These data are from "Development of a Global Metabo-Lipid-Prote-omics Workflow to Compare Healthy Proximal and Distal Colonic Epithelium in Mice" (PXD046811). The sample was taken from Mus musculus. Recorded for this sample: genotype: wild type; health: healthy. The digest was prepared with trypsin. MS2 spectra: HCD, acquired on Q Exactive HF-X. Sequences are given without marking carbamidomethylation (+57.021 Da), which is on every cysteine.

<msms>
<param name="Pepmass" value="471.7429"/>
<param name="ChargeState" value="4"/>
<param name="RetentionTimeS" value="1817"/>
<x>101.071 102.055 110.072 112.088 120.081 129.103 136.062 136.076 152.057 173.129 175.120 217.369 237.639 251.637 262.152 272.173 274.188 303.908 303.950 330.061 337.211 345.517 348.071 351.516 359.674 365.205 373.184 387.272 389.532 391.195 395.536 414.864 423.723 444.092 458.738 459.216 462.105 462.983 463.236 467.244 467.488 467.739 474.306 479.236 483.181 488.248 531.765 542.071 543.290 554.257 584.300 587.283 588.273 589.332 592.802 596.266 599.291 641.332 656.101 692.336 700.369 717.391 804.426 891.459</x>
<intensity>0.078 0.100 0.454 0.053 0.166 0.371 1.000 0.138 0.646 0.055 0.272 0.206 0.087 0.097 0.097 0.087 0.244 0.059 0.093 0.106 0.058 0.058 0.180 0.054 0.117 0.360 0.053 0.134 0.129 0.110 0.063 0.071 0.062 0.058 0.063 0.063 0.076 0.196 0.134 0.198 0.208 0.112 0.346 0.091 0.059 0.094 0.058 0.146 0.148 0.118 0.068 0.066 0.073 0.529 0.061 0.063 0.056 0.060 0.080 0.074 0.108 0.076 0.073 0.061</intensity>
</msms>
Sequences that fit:
#1 RAHHTDKFSSQDSIVR: confident
PTMs: none | Theoretical neutral mass: 1882.9398 Da | Precursor mass error: +1.4 ppm | Bond coverage: 13 of 15 | Protein: Protein-glutamine gamma-glutamyltransferase E (Tgm3, Q08189) | Position in protein: 18-33 | Observed mass: 1882.942 Da | Order taken from the database: R1-H3
Peak labels: Imm-Q (101.071) | Imm-H (110.072) | Imm-R-NH3 (112.088) | Imm-F (120.081) | y1 (175.120) | b4^2 (251.637) | y2 (274.188) | a3 (337.211) | b6^2 (359.674) | b3 (365.205) | y3 (387.272) | b7^2 (423.723) | precursor-H2O^4 (467.244) | precursor-NH3^4 (467.488) | precursor-NH3^4+i (467.739) | y4 (474.306) | b8-H2O^2 (488.248) | b9-H2O^2 (531.765) | y5 (589.332) | y11^2 (641.332) | y6-NH3 (700.369) | y6 (717.391) | y7 (804.426) | y8 (891.459)